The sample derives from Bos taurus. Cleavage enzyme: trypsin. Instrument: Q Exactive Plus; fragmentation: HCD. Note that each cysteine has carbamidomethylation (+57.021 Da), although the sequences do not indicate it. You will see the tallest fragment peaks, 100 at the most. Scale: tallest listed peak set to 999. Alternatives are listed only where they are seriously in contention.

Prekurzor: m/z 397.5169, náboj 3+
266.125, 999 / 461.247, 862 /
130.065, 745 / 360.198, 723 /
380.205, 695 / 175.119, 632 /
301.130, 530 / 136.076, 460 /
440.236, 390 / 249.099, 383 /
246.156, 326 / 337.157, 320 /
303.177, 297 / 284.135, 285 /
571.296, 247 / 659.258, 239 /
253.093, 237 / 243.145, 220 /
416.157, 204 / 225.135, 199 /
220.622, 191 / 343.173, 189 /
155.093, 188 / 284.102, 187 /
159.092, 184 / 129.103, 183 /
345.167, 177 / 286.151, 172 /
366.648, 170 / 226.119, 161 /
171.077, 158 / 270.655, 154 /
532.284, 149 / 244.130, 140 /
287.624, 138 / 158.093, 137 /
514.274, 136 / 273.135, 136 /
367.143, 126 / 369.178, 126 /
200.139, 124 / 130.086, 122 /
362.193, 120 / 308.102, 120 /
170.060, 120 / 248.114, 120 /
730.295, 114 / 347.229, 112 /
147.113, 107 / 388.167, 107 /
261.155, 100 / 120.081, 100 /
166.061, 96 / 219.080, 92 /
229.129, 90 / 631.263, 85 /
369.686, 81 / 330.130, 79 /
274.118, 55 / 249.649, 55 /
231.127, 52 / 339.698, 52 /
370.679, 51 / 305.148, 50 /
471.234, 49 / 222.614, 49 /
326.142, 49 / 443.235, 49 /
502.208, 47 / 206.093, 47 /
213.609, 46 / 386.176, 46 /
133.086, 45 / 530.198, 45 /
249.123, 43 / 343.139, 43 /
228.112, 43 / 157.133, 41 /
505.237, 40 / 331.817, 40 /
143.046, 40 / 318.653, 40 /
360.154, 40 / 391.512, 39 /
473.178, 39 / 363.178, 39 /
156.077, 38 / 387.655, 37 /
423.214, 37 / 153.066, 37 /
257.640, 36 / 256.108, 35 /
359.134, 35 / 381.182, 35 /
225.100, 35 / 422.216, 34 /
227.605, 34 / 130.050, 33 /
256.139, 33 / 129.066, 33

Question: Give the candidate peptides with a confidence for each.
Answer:
* YHDWGATNAR (0.99)

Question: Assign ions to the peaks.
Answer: 461.247 = y4, 360.198 = y3, 175.119 = y1, 301.130 = b2, 136.076 = Imm-Y, 246.156 = y2, 571.296 = y6-H2O, 659.258 = b5, 416.157 = b3, 343.173 = y3-NH3, 159.092 = Imm-W, 286.151 = y6-H2O 2+, 532.284 = y5, 158.093 = y1-NH3, 514.274 = y5-H2O, 273.135 = a2, 730.295 = b6, 229.129 = y2-NH3, 631.263 = a5, 330.130 = b5 2+, 231.127 = y4 2+, 222.614 = y4-NH3 2+, 443.235 = y4-H2O, 505.237 = y9-H2O 2+, 391.512 = parent-H2O 3+, 257.640 = y5-H2O 2+, 359.134 = internal-DWG